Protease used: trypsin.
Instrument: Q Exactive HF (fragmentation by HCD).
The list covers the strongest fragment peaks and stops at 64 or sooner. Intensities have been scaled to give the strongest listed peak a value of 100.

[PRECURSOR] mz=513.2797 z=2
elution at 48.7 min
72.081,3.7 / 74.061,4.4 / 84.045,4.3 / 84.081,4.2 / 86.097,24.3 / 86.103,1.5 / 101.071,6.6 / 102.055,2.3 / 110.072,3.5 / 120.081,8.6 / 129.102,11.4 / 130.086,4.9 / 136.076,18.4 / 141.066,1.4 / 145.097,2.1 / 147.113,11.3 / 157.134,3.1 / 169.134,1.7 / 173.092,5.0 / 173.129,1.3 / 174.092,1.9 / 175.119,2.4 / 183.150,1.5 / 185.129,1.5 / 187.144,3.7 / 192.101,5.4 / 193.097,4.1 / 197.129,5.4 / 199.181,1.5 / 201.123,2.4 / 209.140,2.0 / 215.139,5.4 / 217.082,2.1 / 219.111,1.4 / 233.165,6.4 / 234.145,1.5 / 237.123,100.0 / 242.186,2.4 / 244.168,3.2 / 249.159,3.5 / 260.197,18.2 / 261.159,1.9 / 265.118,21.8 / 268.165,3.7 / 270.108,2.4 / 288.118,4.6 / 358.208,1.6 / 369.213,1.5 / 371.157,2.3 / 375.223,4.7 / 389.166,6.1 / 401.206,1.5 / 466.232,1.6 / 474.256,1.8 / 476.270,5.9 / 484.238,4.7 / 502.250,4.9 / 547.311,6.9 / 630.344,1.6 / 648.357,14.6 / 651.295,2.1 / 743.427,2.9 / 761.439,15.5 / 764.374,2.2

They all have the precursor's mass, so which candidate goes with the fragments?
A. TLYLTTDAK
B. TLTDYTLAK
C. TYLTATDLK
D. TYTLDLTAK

C, peptide TYLTATDLK.

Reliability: high
Labelled peaks: [(147.113, "y1"), (260.197, "y2"), (375.223, "y3"), (476.270, "y4"), (547.311, "y5"), (648.357, "y6"), (761.439, "y7"), (265.118, "b2"), (129.102, "y1-H2O"), (130.086, "y1-NH3"), (242.186, "y2-H2O"), (630.344, "y6-H2O"), (743.427, "y7-H2O"), (74.061, "a1"), (237.123, "a2"), (145.097, "internal-TA-CO"), (173.092, "internal-TA"), (187.144, "internal-LT-CO"), (197.129, "internal-LT-H2O"), (215.139, "internal-LT"), (217.082, "internal-TD"), (270.108, "internal-ATD-H2O"), (288.118, "internal-ATD"), (389.166, "internal-TATD"), (401.206, "internal-ATDL"), (84.081, "imm. K-NH3"), (86.097, "imm. L/I"), (136.076, "imm. Y")]